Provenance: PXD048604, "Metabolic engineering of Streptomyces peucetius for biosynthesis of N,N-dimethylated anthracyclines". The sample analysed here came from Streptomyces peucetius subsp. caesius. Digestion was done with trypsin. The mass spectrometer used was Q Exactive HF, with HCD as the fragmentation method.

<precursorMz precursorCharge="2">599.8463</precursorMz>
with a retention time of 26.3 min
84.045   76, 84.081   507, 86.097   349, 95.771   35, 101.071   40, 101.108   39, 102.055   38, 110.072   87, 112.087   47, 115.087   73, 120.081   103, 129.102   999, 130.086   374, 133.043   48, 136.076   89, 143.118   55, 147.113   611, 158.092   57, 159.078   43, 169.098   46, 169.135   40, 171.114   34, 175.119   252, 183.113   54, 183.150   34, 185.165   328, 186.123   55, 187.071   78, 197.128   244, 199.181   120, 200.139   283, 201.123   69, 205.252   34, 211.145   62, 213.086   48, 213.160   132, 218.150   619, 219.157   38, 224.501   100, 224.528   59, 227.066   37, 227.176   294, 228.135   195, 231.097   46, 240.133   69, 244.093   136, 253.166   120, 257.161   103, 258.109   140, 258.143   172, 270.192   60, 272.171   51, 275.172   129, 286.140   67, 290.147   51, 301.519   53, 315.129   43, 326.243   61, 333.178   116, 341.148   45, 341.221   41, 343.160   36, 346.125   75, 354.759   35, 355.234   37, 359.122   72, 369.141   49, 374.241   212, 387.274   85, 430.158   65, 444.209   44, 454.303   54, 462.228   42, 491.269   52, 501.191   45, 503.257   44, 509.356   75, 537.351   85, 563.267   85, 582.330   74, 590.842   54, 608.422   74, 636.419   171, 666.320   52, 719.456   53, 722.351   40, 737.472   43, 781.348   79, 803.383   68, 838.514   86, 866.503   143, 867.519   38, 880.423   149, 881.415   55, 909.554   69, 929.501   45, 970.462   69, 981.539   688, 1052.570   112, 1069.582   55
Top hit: LRGPIVTEDAK, probability 99%
Formula: C52H91N15O17 | Theoretical neutral mass: 1197.6717 Da | Precursor error: +5.3 ppm | Share of listed intensity explained: 52% | From protein: Riboflavin synthase (OGH68_05915, A0ABY6I240) | Measured neutral mass: 1197.678 Da | Order not shown by the fragments: L1-R2, G3-I5
Annotated peaks: 147.113 = y_1; 218.150 = y_2; 333.178 = y_3; 563.267 = y_5; 929.501 = y_9; 270.192 = b_2; 537.351 = b_5; 636.419 = b_6; 737.472 = b_7; 866.503 = b_8; 981.539 = b_9; 491.269 = b_9(2+); 1052.570 = b_10; 129.102 = y_1-H2O; 130.086 = y_1-NH3; 200.139 = y_2-H2O; 201.123 = y_2-NH3; 444.209 = y_4-H2O; 253.166 = b_2-NH3; 719.456 = b_7-H2O; 509.356 = a_5; 608.422 = a_6; 838.514 = a_8; 590.842 = parent-H2O(2+); 346.125 = TED internal; 84.045 = imm E-H2O; 84.081 = imm K-NH3; 86.097 = imm L/I; 101.108 = imm K; 102.055 = imm E; 112.087 = imm R-NH3